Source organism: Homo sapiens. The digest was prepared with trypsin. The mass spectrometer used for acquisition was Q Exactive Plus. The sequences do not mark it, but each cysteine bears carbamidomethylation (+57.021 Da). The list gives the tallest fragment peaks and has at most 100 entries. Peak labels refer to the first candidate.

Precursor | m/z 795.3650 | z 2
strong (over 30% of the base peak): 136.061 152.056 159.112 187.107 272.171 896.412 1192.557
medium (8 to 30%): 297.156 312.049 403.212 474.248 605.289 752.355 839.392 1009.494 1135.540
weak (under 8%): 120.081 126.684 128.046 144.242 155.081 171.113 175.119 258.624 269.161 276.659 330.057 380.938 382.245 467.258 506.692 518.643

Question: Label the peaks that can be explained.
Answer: {"y12-H3PO4": 1192.557, "y8": 896.412, "y2": 272.171, "b2": 187.107, "a2": 159.112, "y7": 839.392, "y5": 605.289, "y3": 403.212, "y11-H3PO4": 1135.540, "y6": 752.355, "y9": 1009.494, "y4": 474.248, "y1": 175.119, "imm. F": 120.081, "internal IG": 171.113}

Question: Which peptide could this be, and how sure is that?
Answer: SVIGGS[+79.9663]LGSFMAMPR (99%)

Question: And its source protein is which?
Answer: Cyclin-dependent kinase 17 (CDK17, Q00537), residues 75 to 89.

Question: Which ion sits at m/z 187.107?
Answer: That peak, m/z 187.107, is b2: the first 2 residues (SV), charge 1+.

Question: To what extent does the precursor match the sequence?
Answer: We calculate m/z 795.3644, so the error is +0.7 ppm.